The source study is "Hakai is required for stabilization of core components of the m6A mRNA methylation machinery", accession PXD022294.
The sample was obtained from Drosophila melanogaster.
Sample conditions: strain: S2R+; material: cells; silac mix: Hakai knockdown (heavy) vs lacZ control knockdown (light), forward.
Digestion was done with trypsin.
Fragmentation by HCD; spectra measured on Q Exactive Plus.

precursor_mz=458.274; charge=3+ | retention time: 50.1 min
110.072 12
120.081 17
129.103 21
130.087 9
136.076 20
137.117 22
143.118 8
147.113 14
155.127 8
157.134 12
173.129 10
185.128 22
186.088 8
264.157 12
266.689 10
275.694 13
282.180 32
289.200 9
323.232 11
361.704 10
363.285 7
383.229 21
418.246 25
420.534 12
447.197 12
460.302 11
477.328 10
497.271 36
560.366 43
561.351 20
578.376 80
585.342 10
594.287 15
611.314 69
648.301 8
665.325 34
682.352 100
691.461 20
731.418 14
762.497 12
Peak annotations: {"y1 +R(+10)": 185.128, "y2 +P": 282.180, "y3 +T": 383.229, "y4 +N": 497.271, "y5 +N": 611.314, "y6 +A": 682.352, "b3 +K(+8)LL": 363.285, "b4 +N": 477.328, "b5 +T": 578.376, "b6 +L": 691.461, "b7 +A": 762.497, "y5-NH3": 594.287, "y6-NH3": 665.325, "b4-NH3": 460.302, "b5-H2O": 560.366, "b5-NH3": 561.351, "internal-AN": 186.088}
Candidate sequences:
1. K(+8)LLNTLANNTPR(+10) (99%)
Organism: Drosophila melanogaster
Measured neutral mass: 1371.800 Da